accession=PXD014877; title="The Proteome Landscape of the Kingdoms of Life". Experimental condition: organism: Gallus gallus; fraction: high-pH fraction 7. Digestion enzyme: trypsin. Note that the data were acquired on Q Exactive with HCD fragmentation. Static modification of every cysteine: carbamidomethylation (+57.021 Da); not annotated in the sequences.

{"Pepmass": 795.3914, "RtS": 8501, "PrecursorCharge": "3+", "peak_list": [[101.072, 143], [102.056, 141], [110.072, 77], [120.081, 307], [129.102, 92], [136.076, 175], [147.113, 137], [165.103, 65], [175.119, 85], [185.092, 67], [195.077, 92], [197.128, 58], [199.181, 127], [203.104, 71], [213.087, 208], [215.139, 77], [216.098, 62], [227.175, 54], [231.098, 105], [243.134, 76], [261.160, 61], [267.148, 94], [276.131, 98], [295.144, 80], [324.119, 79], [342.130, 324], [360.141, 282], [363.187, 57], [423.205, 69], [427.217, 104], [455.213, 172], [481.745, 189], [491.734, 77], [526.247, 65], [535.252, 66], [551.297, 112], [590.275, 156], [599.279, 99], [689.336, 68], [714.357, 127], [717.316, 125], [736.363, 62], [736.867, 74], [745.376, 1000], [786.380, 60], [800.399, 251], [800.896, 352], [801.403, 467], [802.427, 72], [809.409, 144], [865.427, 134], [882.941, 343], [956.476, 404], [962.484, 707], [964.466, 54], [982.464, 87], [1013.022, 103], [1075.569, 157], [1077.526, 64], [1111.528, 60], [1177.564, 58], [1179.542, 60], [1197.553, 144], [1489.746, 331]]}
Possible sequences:
* ETEIFFQPSQGYRPPPFSEK [90%]
Modified residues: none
Formula: C111H158N26O33
Calculated monoisotopic mass: 2383.1485 Da
Intensity explained: 64%
Backbone bonds with an ion: 8 of 19
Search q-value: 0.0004
Observed mass: 2383.152 Da
Residues whose order the peaks leave open: E1-T2, P8-F17, S18-E19
Peak identities: y1 = 147.113, y3 = 363.187, y13 = 1489.746, y13^2 = 745.376, y14^2 = 809.409, y15^2 = 882.941, y16^2 = 956.476, y17^2 = 1013.022, b2 = 231.098, b3 = 360.141, y1-H2O = 129.102, y13-NH3^2 = 736.867, y14-H2O^2 = 800.399, y14-NH3^2 = 800.896, b2-H2O = 213.087, b3-H2O = 342.130, b4-H2O = 455.213, a1 = 102.056, a2 = 203.104, int. PS = 185.092, int. EI-CO = 215.139, int. SQ = 216.098, int. EI = 243.134, int. IF = 261.160, int. FF-CO = 267.148, int. FF = 295.144, int. FFQ = 423.205, int. PSQGYR = 689.336, imm(Q) = 101.072, imm(F) = 120.081, imm(Y) = 136.076, y14-NH3^2 isotope = 801.403